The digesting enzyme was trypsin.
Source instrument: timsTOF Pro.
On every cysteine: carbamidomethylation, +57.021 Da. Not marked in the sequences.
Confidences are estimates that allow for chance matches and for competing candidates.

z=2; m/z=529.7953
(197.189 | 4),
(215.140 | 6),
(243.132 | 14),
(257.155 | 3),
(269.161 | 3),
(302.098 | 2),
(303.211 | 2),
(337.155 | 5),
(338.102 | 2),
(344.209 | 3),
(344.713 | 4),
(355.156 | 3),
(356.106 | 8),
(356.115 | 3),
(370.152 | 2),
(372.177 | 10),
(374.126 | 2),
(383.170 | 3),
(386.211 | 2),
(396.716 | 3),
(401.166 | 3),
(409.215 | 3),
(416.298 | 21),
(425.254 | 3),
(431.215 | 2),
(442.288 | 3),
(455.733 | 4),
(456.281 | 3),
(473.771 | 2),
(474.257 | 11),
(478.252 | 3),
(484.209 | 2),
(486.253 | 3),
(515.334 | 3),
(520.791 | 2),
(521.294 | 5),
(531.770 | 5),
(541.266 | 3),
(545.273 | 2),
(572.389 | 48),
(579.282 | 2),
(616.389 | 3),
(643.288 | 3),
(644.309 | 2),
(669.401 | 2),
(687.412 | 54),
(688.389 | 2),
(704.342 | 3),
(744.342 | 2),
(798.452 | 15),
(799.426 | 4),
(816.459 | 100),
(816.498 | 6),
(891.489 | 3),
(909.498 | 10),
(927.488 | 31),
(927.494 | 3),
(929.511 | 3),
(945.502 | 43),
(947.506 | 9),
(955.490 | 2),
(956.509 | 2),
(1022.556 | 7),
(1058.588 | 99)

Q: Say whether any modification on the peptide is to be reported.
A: The answer is no.

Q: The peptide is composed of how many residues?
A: Residues: 9.

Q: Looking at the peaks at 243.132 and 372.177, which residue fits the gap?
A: Taking the difference yields 129.045, in agreement with glutamate (E), residue mass 129.043.

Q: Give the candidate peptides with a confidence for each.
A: LEEDGVIKR 0.99

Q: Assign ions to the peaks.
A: 816.459 [y7+] | 1058.588 [prec+] | 687.412 [y6+] | 572.389 [y5+] | 945.502 [y8+] | 927.488 [y8-H2O+] | 416.298 [y3+] | 798.452 [y7-H2O+] | 243.132 [b2+] | 372.177 [b3+] | 215.140 [a2+] | 799.426 [y7-NH3+] | 344.209 [y6++] | 643.288 [b6+] | 401.166 [int. EDGV] | 302.098 [int. EDG] | 669.401 [y6-H2O+] | 303.211 [y2+] | 520.791 [prec-H2O++]

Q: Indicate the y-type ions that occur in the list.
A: y2, y3, y5, y6, y7 and y8.

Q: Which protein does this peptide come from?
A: Transcriptional regulator, AsnC family (BruAb1_0880, Q57DN8), residues 41 to 49.